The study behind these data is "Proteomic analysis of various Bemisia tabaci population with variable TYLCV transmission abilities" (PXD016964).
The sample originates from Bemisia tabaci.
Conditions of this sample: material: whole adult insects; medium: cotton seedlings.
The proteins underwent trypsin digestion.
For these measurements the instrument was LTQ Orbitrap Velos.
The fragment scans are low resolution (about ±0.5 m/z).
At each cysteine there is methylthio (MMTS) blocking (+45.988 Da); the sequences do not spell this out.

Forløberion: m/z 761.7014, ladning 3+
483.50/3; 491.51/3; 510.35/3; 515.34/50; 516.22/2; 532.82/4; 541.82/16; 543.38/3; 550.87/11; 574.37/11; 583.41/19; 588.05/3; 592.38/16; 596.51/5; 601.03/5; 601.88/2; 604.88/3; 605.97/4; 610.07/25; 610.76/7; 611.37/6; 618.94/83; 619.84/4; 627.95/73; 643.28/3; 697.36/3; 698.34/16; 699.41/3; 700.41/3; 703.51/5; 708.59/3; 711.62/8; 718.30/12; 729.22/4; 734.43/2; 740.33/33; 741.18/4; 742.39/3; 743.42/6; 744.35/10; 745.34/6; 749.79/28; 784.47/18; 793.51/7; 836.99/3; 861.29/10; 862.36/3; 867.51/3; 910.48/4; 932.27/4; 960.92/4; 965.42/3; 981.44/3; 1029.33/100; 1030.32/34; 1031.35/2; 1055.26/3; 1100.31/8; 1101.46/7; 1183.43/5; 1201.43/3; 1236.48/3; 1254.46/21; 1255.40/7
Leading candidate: RPATQNQANTTAPAYSTM[Oxidation]STR
Chance of being right: 99%
Modified residues: oxidation on M18
Formula: C92H151N31O35S
Calculated mass: 2282.0710 Da
Intensity explained: 69%
Backbone bonds with an ion: 9 of 20
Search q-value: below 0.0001
Protein: DRBM domain-containing protein (BEMITA_LOCUS1306, A0A9P0A0V4)
Protein positions: 6-26
Neutral mass: 2282.082 Da
Fragment matches: 698.34 = y6; 861.29 = y7; 932.27 = y8; 1029.33 = y9; 515.34 = y9++; 1100.31 = y10; 550.87 = y10++; 1201.43 = y11; 744.35 = y14++; 981.44 = b9; 1183.43 = b11; 1254.46 = b12; 627.95 = b12++; 711.62 = b14++; 960.92 = b18++; 583.41 = b11-H2O++; 1236.48 = b12-H2O; 618.94 = b12-H2O++; 784.47 = b15-H2O++; 541.82 = b10++ or y10-H2O++; 592.38 = b11++ or y11-H2O++; 699.41 = y6 isotope; 862.36 = y7 isotope; 1030.32 = y9 isotope; 1255.40 = b12 isotope